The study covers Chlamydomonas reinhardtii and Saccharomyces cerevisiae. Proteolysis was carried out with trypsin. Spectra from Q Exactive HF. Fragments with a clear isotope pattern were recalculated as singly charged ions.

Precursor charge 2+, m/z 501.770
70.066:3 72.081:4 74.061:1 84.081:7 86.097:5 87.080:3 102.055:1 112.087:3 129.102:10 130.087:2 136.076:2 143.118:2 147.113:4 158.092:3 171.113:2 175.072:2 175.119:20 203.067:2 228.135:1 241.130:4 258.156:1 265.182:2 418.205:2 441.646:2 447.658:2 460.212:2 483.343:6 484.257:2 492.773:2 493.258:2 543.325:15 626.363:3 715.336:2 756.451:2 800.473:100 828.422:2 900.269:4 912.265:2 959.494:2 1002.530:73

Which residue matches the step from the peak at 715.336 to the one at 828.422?
Difference 113.086, in line with leucine or isoleucine (L/I) (residue mass 113.084).

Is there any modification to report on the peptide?
The answer is no.

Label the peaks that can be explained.
y1 +R 175.119
y5 543.325
y7 +TR 800.473
b2 +SD 203.067
b4 +TR 460.212
b7 +PSA 715.336
b8 +L 828.422
y1-NH3 158.092
a2 175.072
precursor-NH3++ 493.258
precursor 1002.530
int TR 258.156
immonium P 70.066
immonium T 74.061
immonium L/I 86.097
immonium R-NH3 112.087

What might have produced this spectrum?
{"SDTRPSALR": "95%"}

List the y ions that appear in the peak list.
y1, y5 and y7.

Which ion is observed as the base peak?
At m/z 800.473 the ion is y7, which denotes the last 7 residues (TRPSALR), charge 1+.

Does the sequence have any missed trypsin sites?
No missed cleavages.